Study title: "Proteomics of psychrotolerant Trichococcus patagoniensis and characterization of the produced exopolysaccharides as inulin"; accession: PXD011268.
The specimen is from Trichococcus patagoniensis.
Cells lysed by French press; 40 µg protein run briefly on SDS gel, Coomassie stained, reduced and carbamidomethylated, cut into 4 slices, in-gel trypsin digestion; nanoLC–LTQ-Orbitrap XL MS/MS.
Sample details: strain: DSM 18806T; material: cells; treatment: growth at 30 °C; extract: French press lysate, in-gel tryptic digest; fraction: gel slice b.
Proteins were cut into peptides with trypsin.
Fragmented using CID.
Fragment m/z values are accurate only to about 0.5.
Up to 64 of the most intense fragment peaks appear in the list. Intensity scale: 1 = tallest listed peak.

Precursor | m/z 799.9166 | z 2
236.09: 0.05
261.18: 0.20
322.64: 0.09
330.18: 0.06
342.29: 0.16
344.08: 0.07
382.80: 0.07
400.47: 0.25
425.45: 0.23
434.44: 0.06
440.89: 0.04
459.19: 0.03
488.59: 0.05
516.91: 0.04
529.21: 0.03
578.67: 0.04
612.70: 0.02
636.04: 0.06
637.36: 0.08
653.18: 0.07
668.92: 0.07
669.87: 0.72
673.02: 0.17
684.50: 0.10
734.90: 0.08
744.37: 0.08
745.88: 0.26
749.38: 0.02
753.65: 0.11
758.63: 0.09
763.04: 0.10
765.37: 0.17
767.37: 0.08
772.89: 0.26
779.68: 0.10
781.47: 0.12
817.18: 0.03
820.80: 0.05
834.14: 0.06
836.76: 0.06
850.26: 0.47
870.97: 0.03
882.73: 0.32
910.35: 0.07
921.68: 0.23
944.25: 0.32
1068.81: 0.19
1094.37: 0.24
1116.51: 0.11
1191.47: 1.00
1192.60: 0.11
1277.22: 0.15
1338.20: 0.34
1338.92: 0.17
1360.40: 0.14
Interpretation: IM[Oxidation]FPMIATLNEFR 99%
Molecular formula: C73H115N17O19S2; Theoretical neutral mass: 1597.7997 Da; Error: +11.9 ppm; Intensity explained: 41%; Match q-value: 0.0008; Stretches of unproven order: I1-M2, A7-R13
Fragment ions:
- 261.18: b2
- 425.45: y7(2+)
- 636.04: b5
- 669.87: y11(2+)
- 749.38: b6
- 850.26: y7
- 1094.37: y9
- 1191.47: y10
- 1192.60: y10 M+1
- 1338.20: y11